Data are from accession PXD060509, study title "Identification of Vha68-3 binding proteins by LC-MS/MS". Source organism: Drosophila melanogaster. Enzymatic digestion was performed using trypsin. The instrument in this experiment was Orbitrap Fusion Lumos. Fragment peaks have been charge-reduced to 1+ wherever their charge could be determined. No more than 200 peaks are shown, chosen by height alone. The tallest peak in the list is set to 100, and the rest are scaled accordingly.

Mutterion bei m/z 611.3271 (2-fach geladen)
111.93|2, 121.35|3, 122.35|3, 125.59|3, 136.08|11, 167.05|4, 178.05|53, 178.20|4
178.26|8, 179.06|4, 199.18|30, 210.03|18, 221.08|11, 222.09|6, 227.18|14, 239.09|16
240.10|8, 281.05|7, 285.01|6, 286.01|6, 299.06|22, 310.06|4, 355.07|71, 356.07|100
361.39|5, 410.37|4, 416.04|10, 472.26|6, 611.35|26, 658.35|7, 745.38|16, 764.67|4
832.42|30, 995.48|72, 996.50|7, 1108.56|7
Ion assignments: 995.48 y9, 199.18 a2, 832.42 y8, 745.38 y7, 227.18 b2, 136.08 Imm-Y, 1108.56 y10, 658.35 y6, 472.26 y4
Rank 1: IIYSSSVEAPR
Probability: 99%
Mods: none
Calculated mass: 1220.6401 Da
Precursor mass error: -0.4 ppm
Bonds covered: 6 of 10
Protein: LD18904p (schlank, Q9W423)